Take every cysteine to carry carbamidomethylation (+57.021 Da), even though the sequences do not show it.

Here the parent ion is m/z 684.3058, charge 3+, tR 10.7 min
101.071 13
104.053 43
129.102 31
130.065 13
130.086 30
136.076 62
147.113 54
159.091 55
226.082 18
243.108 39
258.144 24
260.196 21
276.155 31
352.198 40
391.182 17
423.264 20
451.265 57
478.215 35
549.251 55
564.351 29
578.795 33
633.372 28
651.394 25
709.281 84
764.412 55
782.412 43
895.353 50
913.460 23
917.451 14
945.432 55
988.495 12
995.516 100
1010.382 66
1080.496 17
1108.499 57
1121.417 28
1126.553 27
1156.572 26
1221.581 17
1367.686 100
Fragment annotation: 101.07 Imm-Q, 104.05 Imm-M, 129.10 y1-H2O, 130.09 y1-NH3, 147.11 y1, 159.09 Imm-W, 258.14 y2-H2O, 276.16 y2, 352.20 b3, 391.18 y3, 451.27 b4, 478.22 y4, 549.25 y5, 564.35 b5, 633.37 b6-H2O, 709.28 y6, 764.41 b7-H2O, 895.35 y7, 913.46 b8, 1010.38 y8, 1121.42 y9-NH3
Possible peptides:
#1 LTHVISMMQDWCASDEK - 0.99
Modified residues: only the fixed ones
Molecular formula: C86H135N23O29S3
Cleavages seen: 12 of 16
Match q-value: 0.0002

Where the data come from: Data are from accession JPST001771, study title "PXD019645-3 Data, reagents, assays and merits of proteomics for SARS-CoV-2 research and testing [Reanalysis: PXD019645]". The sample: material: cells. Enzymatic digestion was performed using trypsin. Mass spectrometer: Orbitrap Fusion Lumos.